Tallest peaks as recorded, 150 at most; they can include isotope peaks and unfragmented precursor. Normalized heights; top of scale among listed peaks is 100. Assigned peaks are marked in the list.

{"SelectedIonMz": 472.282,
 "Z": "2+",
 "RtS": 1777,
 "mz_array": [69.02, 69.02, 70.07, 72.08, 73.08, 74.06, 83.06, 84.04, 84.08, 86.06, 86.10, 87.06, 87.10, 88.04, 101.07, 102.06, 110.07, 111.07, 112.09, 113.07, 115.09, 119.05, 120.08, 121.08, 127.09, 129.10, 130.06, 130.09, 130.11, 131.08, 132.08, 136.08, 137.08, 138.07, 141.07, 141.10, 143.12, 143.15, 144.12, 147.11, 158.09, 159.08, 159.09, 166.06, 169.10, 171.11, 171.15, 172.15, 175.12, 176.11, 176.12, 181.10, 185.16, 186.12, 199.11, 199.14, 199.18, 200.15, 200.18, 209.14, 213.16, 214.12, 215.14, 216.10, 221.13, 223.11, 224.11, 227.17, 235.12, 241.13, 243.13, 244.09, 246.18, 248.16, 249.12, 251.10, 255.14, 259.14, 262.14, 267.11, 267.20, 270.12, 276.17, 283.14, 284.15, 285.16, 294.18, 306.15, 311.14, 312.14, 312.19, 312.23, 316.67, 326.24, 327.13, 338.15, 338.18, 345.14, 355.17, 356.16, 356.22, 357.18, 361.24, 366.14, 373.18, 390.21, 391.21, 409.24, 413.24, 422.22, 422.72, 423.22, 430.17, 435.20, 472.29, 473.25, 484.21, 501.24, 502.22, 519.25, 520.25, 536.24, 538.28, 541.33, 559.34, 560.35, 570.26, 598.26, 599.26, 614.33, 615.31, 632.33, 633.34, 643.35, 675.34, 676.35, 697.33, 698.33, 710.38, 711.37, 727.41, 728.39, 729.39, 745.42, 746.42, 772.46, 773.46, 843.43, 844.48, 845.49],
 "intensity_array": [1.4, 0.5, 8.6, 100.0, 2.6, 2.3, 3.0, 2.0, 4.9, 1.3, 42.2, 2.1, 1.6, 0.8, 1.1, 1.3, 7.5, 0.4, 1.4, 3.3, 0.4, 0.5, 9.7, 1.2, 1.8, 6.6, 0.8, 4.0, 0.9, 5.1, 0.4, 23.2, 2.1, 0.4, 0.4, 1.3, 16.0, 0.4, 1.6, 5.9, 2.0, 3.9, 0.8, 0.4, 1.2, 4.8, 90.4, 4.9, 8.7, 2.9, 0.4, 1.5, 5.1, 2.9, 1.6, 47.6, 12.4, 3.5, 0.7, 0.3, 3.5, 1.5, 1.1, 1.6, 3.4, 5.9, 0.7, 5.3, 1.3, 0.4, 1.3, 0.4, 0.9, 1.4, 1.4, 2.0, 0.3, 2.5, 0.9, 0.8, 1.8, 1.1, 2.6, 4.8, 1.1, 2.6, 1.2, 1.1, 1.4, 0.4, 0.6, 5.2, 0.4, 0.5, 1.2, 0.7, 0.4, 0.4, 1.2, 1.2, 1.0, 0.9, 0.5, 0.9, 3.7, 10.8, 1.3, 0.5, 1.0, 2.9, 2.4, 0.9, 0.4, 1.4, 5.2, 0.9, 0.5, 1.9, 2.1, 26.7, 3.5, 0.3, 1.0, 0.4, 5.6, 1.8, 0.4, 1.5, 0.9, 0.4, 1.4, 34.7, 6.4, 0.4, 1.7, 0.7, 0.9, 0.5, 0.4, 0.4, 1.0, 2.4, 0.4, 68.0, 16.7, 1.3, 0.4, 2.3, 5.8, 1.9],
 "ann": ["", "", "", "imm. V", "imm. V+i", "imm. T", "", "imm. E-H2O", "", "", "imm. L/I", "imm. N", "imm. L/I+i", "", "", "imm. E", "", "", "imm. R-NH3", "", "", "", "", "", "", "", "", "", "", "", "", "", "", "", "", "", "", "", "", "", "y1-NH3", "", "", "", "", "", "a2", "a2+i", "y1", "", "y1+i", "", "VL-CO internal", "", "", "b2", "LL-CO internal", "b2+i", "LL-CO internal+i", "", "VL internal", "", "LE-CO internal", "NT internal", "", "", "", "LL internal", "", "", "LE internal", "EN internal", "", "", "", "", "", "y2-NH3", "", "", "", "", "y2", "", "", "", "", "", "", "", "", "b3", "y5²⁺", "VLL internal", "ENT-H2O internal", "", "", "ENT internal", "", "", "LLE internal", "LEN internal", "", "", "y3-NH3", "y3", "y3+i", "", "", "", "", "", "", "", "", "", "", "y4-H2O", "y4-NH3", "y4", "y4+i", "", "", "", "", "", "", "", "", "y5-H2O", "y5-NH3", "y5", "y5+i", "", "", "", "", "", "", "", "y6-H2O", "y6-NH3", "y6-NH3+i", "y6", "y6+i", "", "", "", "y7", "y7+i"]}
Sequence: VVLLENTR [99%]
Mods: none
Cleavages seen: 7 of 7
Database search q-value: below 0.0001
Protein: Phosphoglycerate kinase (PGK2, Q9LLY5)
Protein positions: 162-169
Protein's organism: Phaeodactylum tricornutum
Residues whose order the peaks leave open: none

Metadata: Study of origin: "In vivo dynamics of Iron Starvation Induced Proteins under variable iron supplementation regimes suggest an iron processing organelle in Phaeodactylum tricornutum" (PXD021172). Sampled organism(s): Phaeodactylum tricornutum. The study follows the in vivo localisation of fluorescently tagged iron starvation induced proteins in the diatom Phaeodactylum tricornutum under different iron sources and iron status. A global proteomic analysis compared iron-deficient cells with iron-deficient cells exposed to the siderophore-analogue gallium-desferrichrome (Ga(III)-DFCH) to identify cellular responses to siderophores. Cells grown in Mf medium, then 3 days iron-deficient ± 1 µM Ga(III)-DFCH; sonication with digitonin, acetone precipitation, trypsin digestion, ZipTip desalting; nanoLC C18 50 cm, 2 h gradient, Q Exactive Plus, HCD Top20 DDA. Conditions of this sample: material: cells. Protein cleavage by trypsin. The instrument was Q Exactive Plus.